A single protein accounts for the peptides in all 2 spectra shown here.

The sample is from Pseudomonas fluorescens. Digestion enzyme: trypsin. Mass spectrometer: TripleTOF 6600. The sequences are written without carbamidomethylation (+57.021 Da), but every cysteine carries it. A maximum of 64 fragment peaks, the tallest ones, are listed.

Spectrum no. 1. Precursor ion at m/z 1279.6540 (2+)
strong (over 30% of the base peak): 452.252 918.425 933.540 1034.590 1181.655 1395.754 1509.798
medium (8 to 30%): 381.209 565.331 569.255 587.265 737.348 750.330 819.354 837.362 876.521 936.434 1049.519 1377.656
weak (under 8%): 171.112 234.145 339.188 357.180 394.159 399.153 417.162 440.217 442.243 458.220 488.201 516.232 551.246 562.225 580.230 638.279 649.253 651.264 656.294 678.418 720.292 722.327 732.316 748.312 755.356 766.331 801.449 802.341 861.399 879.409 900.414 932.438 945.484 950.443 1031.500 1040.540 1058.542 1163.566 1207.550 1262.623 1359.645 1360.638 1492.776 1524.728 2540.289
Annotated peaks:
m/z 234.145: y2 +SK
m/z 381.209: y3 +F
m/z 452.252: y4 +A
m/z 565.331: y5 +I
m/z 678.418: y6 +L
m/z 876.521: y8 +PT
m/z 933.540: y9 +G
m/z 1034.590: y10 +T
m/z 1181.655: y11 +F
m/z 1395.754: y13 +DV
m/z 1509.798: y14 +N
m/z 171.112: b2 +AV
m/z 357.180: b4 +AD
m/z 458.220: b5 +T
m/z 587.265: b6 +E
m/z 750.330: b7 +Y
m/z 837.362: b8 +S
m/z 936.434: b9 +V
m/z 1049.519: b10 +L
m/z 1163.566: b11 +N
m/z 1377.656: b13 +DV
m/z 1524.728: b14 +F
m/z 1492.776: y14-NH3
m/z 440.217: b5-H2O
m/z 569.255: b6-H2O
m/z 732.316: b7-H2O
m/z 819.354: b8-H2O
m/z 918.425: b9-H2O
m/z 1031.500: b10-H2O
m/z 1359.645: b13-H2O
m/z 1360.638: b13-NH3
m/z 394.159: TEY internal
m/z 417.162: ADTE internal
Best hit: AVADTEYSVLNDVFTGPTLIAFSK (99%)

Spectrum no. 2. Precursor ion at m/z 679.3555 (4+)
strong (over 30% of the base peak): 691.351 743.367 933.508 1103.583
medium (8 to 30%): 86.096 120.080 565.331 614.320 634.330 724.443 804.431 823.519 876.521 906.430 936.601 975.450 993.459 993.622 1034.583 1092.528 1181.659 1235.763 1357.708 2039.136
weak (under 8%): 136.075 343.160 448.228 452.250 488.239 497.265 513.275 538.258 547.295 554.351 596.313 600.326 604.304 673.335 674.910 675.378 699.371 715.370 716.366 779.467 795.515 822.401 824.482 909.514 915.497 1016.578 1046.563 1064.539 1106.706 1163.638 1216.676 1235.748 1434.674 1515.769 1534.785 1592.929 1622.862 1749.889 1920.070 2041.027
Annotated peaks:
m/z 452.250: y4
m/z 565.331: y5 +I
m/z 779.467: y7 +TL
m/z 876.521: y8 +P
m/z 1034.583: y10 +TG
m/z 1181.659: y11 +F
m/z 1622.862: y15
m/z 513.275: b5
m/z 614.320: b6 +T
m/z 743.367: b7 +E
m/z 906.430: b8 +Y
m/z 993.459: b9 +S
m/z 1092.528: b10 +V
m/z 1434.674: b13 +LND
m/z 1016.578: y10-H2O
m/z 1163.638: y11-H2O
m/z 596.313: b6-H2O
m/z 975.450: b9-H2O
m/z 488.239: b9-H2O++
m/z 538.258: b10-NH3++
m/z 1515.769: b14-H2O
m/z 715.370: a7
m/z 1064.539: a10
m/z 1357.708: p++
m/z 343.160: LND internal
m/z 86.096: L/I immonium
m/z 120.080: F immonium
m/z 136.075: Y immonium
Best hit: RAVADTEYSVLNDVFTGPTLIAFSK (99%)

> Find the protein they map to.
Large ribosomal subunit protein uL10 (rplJ, A0A075PBS9).

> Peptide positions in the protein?
RAVADTEYSVLNDVFTGPTLIAFSK (62-86), AVADTEYSVLNDVFTGPTLIAFSK (63-86).

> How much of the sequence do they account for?
25 out of 166 residues (15%).